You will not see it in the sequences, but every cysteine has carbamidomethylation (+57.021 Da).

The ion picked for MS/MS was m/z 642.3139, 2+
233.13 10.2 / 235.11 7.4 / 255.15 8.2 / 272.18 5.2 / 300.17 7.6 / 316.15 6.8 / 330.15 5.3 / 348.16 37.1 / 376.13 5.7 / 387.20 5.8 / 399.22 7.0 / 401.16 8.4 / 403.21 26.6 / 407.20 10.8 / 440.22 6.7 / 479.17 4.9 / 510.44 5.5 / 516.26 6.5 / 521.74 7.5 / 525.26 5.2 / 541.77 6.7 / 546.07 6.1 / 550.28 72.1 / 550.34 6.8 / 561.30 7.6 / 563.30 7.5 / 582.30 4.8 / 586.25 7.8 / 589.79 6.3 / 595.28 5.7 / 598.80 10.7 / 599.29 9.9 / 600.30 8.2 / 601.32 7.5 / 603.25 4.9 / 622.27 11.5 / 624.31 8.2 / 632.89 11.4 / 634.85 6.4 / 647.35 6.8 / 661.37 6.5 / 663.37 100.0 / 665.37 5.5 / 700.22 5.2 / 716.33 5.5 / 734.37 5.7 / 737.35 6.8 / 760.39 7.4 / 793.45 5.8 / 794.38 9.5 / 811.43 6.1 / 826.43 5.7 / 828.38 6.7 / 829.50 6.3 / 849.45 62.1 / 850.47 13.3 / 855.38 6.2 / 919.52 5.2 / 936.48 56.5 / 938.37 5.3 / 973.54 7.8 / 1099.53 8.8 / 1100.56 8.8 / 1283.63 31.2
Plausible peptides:
#1 SPYSWLFMPR 99%
Modified residues: none; Molecular formula: C62H86N14O14S; Theoretical neutral mass: 1282.6169 Da; Precursor error: -2.8 ppm; Explained intensity: 56%; Bonds covered: 7 of 9; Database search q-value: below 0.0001; Residues whose order the peaks leave open: M8-R10
Fragment matches:
663.37 → y5
550.28 → y4
849.45 → y6
936.48 → y7
348.16 → b3
1283.63 → p
403.21 → y3
598.80 → y9++
1099.53 → y8
300.17 → internal WL
541.77 → y8-NH3++
589.79 → y9-H2O++
387.20 → internal SWL
716.33 → b6-H2O
272.18 → internal WL-CO
603.25 → b5-H2O

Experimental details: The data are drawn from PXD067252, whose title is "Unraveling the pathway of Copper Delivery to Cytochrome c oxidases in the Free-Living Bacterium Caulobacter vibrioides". Sample organism: Caulobacter vibrioides NA1000. The sample: strain: NA1000; material: whole cells. Proteins were subjected to digestion with trypsin. The instrument was timsTOF Pro.